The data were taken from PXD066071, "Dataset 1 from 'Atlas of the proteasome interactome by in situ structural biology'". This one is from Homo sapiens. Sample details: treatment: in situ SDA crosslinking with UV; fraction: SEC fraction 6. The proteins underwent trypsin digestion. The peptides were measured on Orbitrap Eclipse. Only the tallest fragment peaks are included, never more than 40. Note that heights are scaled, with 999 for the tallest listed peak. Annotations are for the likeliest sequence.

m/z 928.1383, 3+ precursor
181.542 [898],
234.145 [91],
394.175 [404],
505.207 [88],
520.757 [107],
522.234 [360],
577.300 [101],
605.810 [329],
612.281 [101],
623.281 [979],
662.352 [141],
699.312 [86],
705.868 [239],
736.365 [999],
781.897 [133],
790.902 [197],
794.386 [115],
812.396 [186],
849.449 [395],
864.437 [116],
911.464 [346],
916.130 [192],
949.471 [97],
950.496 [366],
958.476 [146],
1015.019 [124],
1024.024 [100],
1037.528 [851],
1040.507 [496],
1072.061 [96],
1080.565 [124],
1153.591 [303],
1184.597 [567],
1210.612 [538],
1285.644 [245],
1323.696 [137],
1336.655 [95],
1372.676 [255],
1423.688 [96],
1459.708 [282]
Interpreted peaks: {"234.145": "y2", "394.175": "y3", "522.234": "y4", "623.281": "y5", "736.365": "y6", "849.449": "y7", "950.496": "y8", "1037.528": "y9", "1184.597": "y10", "1285.644": "y11", "1372.676": "y12", "1459.708": "y13", "612.281": "b5", "699.312": "b6", "812.396": "b7", "911.464": "b8", "1040.507": "b9", "520.757": "b9 2+", "1153.591": "b10", "577.300": "b10 2+", "1210.612": "b11", "605.810": "b11 2+", "1323.696": "b12", "662.352": "b12 2+", "705.868": "b13 2+", "1024.024": "b19 2+", "1080.565": "b20 2+", "505.207": "y4-NH3", "794.386": "b7-H2O", "790.902": "b15-H2O 2+", "864.437": "b16-H2O 2+", "958.476": "b18-H2O 2+", "1015.019": "b19-H2O 2+"}
Candidate: MTHLESLVELGLSSTFSTILTQC[+57.0215]SK
Estimated probability: 0.99
Cleavages seen: 19 of 24
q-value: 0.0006
Source protein: Proteasome activator complex subunit 4 (PSME4, Q14997)
Taxon: Homo sapiens
Observed mass: 2781.393 Da
Order not shown by the fragments: M1-E5, S24-K25